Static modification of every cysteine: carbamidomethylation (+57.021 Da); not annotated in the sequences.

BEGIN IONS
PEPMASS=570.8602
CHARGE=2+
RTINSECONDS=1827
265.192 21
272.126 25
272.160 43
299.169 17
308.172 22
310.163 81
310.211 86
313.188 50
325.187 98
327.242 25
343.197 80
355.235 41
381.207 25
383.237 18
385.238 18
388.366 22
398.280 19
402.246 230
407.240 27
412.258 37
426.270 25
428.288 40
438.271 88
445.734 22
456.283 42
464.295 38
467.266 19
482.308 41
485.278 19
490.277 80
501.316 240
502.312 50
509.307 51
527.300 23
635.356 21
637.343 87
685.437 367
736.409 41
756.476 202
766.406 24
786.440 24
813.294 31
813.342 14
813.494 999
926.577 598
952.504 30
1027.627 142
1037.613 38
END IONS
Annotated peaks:
| m/z | ion |
|---|---|
| 402.246 | y4 |
| 501.316 | y5 |
| 685.437 | y7 |
| 756.476 | y8 |
| 813.494 | y9 |
| 926.577 | y10 |
| 1027.627 | y11 |
| 456.283 | b5 |
| 310.211 | b3-H2O |
| 438.271 | b5-H2O |
| 428.288 | a5 |
| 272.160 | int. TIG |
| 313.188 | int. GALA |
| 343.197 | int. TIGA |
| 355.235 | int. IGAL |
Candidate peptides:
1. ITIGALAVGLGR (0.99)
Modified residues: none
Calculated monoisotopic mass: 1139.7026 Da
Bond coverage: 7 of 11
Precursor neutral mass: 1139.706 Da
Stretches of unproven order: L6-A7, G9-R12

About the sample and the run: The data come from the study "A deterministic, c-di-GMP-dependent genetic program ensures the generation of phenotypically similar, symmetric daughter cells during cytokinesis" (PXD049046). The analysed material came from Myxococcus xanthus. The sample: material: cells; treatment: biotin 100 µM and cephalexin 35 µg/ml; time: 4 h; medium: 1% CTT liquid medium; extract: streptavidin enrichment of biotinylated proteins, on-bead tryptic digest. Digest: trypsin. The measurements used Orbitrap Exploris 480 as the mass spectrometer and HCD for fragmentation.